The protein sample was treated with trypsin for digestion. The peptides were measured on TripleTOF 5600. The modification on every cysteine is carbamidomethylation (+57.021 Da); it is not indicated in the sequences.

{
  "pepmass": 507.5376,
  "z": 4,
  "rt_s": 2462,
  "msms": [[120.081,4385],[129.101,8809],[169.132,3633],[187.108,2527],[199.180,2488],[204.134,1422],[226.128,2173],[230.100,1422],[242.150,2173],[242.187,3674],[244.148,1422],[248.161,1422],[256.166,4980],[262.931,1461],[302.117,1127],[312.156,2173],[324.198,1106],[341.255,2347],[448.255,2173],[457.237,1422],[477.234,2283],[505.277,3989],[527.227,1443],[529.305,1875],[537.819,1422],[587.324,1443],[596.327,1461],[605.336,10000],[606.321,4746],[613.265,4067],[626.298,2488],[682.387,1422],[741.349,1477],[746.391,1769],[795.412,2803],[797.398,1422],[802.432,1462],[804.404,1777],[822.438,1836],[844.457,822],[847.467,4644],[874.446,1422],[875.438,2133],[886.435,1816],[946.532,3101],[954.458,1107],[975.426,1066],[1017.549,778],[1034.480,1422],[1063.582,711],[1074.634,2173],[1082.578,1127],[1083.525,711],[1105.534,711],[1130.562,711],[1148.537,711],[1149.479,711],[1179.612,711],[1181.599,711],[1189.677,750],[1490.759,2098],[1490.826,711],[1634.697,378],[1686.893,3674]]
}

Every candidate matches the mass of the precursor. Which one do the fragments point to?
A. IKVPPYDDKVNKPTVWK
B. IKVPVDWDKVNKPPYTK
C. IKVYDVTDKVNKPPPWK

B, i.e. IKVPVDWDKVNKPPYTK.

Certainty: high
Fragment ions: 129.10 y1-H2O, 242.19 b2, 248.16 y2, 312.16 PVD internal, 341.26 b3, 529.31 y9-NH3++, 537.82 y9++, 587.32 y5-H2O, 605.34 y5, 613.27 PVDWD internal, 795.41 y13++, 847.47 y7, 946.53 y8, 1063.58 b9-H2O, 1074.63 y9, 1189.68 y10, 1490.76 y12, 1686.89 y14